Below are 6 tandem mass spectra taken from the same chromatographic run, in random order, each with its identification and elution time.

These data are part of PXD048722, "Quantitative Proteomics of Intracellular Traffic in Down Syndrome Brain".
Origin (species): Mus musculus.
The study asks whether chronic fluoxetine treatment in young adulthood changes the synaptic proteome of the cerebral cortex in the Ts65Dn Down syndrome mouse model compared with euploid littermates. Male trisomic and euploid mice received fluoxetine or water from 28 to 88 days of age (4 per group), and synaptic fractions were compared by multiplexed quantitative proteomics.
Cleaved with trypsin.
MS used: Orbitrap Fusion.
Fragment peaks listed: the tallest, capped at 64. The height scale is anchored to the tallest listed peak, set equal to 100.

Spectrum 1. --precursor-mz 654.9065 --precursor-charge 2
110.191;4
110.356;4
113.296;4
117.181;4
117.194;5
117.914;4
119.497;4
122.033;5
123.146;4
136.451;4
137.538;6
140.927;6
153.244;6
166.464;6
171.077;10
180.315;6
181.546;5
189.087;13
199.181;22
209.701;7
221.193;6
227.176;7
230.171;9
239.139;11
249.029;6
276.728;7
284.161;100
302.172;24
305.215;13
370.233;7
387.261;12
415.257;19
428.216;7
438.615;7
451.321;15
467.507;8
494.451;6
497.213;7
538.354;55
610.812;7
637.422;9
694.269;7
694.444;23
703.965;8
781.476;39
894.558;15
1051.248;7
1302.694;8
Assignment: STLIISGVSK[TMTpro]
Confidence: almost certain, 99%
Fragment matches:
ion	m/z
b2-H2O	171.077
b2	189.087
int LI-CO	199.181
int LI	227.176
b3-H2O	284.161
b3	302.172
intact tag	305.215
a4	387.261
b4	415.257
y1	451.321
y2	538.354
y3	637.422
y4	694.444
y5	781.476
y6	894.558
Retention time: 110.8 min

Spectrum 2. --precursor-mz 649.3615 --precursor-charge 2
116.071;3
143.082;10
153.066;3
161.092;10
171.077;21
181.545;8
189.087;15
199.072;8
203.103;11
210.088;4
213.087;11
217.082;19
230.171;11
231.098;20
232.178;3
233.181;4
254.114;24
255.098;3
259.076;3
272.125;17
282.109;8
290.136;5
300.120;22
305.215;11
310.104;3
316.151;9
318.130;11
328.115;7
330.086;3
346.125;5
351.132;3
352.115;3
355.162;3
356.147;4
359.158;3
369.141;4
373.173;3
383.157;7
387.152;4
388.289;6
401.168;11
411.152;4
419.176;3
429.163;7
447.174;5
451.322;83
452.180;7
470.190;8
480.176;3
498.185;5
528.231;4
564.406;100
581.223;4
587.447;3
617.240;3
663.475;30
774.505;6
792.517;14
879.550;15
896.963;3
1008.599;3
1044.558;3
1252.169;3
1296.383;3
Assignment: TSTESEVLK[TMTpro]
Confidence: almost certain, 99%
Fragment matches:
ion	m/z
a2	161.092
b2-H2O	171.077
b2	189.087
int ES-H2O	199.072
int TE-CO	203.103
int TE-H2O	213.087
int ES	217.082
int TE	231.098
b3-H2O	272.125
b3	290.136
int STE-H2O	300.120
intact tag	305.215
int SEV	316.151
int STE	318.130
int ESE-H2O	328.115
int ESE	346.125
b4-H2O	401.168
b4	419.176
int TESE	447.174
y1	451.322
y2	564.406
b6-H2O	617.240
y3	663.475
y4-H2O	774.505
y4	792.517
y5	879.550
y6	1008.599
Retention time: 58.4 min

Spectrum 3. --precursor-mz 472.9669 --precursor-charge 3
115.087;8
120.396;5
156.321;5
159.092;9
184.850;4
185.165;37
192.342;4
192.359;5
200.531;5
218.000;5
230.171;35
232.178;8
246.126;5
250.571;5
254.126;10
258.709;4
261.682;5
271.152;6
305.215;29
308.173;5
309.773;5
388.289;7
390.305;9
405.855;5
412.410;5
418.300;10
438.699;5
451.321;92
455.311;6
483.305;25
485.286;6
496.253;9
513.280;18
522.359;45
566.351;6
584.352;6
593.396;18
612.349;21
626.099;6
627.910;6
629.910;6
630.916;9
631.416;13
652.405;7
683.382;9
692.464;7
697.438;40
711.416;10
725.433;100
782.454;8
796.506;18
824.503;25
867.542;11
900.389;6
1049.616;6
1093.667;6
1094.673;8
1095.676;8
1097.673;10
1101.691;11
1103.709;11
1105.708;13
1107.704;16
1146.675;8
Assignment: IVNRLEVAAK[TMTpro]
Confidence: almost certain, 99%
Fragment matches:
ion	m/z
a2	185.165
y2(2+)	261.682
int NR	271.152
intact tag	305.215
y1	451.321
a4	455.311
b4	483.305
int NRLE	513.280
y2	522.359
y3	593.396
y9(2+)	652.405
y4	692.464
a6	697.438
b6	725.433
a7	796.506
b7	824.503
Retention time: 67.6 min

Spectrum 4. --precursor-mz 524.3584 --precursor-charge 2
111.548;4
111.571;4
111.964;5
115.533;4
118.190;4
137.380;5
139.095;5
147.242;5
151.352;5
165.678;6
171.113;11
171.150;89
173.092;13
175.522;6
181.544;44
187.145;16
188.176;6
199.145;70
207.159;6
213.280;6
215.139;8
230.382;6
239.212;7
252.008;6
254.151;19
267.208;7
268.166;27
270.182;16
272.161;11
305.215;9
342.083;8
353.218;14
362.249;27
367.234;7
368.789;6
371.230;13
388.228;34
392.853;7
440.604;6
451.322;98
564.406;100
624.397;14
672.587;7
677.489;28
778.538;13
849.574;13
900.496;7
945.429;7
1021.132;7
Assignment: VVATLLK[TMTpro]
Confidence: almost certain, 98%
Fragment matches:
ion	m/z
int VA	171.113
a2	171.150
int AT	173.092
int TL-CO	187.145
b2	199.145
int TL	215.139
int VAT-H2O	254.151
b3	270.182
int VAT	272.161
intact tag	305.215
b4-H2O	353.218
b4	371.230
y1	451.322
y2	564.406
y3	677.489
y4	778.538
y5	849.574
Retention time: 102.7 min

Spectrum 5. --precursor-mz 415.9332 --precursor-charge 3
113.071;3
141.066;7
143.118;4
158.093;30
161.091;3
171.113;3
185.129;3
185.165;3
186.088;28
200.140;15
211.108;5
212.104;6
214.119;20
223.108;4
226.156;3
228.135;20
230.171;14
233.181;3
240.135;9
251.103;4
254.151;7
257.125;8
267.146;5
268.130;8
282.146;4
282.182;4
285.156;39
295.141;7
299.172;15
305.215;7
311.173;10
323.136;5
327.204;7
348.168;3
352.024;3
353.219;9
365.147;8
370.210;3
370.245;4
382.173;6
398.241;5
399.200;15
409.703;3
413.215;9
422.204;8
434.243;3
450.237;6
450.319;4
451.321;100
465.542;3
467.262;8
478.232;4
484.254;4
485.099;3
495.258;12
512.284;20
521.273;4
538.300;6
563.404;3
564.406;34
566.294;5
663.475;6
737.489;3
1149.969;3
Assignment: NAVNLAVLK[TMTpro]
Confidence: almost certain, 99%
Fragment matches:
ion	m/z
int AV-CO	143.118
a2	158.093
int AV	171.113
int LA	185.129
b2	186.088
int NL-CO	200.140
int VN	214.119
int NL	228.135
b3-H2O	267.146
b3-NH3	268.130
b3	285.156
int NLA	299.172
intact tag	305.215
int VNL	327.204
b4-NH3	382.173
int AVNL	398.241
b4	399.200
y1	451.321
b5-NH3	495.258
b5	512.284
y2	564.406
b6-NH3	566.294
y3	663.475
Retention time: 123.2 min

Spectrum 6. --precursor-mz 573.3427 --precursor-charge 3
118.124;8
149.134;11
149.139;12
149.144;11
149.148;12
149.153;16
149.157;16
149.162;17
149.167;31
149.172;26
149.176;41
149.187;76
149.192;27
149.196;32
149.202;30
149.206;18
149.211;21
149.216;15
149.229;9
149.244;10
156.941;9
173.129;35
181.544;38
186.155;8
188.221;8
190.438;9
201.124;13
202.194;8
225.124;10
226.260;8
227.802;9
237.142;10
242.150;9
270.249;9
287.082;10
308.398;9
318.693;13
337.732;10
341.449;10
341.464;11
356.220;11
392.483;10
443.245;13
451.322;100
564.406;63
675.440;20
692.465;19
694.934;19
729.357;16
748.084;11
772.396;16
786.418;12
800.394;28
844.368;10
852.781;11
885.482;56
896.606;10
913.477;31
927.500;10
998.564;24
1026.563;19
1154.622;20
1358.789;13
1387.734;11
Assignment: VTEQDRAILQLK[TMTpro]
Confidence: almost certain, 99%
Fragment matches:
ion	m/z
a2	173.129
b2	201.124
y1	451.322
y2	564.406
y3-NH3	675.440
y3	692.465
y9(2+)	694.934
b6	729.357
a7	772.396
b7	800.394
a8	885.482
b8	913.477
a9	998.564
b9	1026.563
b10	1154.622
Retention time: 100.4 min